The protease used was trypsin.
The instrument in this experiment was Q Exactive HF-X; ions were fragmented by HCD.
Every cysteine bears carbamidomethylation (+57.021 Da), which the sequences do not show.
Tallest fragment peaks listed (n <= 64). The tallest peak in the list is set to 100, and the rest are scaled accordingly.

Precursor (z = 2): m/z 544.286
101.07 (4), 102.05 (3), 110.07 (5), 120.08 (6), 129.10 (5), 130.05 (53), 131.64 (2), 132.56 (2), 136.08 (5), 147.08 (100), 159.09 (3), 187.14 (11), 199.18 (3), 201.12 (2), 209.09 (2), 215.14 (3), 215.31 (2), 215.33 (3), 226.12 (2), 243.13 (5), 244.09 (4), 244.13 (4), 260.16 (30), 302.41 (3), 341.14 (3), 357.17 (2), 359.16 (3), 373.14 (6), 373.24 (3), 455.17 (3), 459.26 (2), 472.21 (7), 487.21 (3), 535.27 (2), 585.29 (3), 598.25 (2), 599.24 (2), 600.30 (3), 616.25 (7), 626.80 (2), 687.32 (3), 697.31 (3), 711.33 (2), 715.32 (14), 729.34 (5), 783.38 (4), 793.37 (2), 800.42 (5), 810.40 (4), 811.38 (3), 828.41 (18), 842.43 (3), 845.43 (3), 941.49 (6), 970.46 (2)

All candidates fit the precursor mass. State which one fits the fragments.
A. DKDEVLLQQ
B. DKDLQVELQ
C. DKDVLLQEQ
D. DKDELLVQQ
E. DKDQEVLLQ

(E)

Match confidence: confident
Fragment assignments: {"y1": 147.08, "y1-NH3": 130.05, "y2": 260.16, "b7": 828.41, "b6": 715.32, "internal-DQEV": 472.21, "b5": 616.25, "internal-DQE": 373.14, "b8": 941.49, "y2-NH3": 243.13, "a7": 800.42, "internal-DQ": 244.09, "b7-H2O": 810.40, "b2": 244.13, "Q immonium": 101.07, "b7-NH3": 811.38, "b3": 359.16, "E immonium": 102.05, "b6-H2O": 697.31, "y3": 373.24, "b3-H2O": 341.14, "b5-H2O": 598.25, "b2-H2O": 226.12}